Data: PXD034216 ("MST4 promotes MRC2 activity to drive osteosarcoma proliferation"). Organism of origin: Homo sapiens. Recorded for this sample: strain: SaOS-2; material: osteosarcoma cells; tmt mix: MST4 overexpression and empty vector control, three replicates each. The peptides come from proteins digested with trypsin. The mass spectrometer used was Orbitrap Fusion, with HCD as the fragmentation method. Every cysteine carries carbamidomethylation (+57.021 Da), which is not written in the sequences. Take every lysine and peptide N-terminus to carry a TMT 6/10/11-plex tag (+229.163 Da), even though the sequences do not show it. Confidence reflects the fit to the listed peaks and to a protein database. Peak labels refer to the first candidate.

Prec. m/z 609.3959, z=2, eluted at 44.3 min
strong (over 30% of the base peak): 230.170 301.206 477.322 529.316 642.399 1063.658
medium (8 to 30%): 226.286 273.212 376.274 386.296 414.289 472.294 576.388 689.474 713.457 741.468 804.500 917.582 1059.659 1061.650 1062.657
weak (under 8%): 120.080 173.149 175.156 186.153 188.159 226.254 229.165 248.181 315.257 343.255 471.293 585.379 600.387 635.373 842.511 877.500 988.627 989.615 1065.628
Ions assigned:
whole tag	230.170
a1	273.212
b1	301.206
y1	376.274
a2	386.296
b2	414.289
y2	477.322
b3	529.316
y3	576.388
prec-18^2	600.387
b4	642.399
y4	689.474
b5	741.468
y5	804.500
b6	842.511
y6	917.582
Interpretation: AIDLVTK - 0.99
Mods: only the fixed ones | Theoretical neutral mass: 1216.7797 Da | Precursor error: -2.0 ppm | Explained intensity: 67% | From protein: Vacuolar protein sorting-associated protein 4A (VPS4A, Q9UN37) | Protein's organism: Homo sapiens | Order not shown by the fragments: none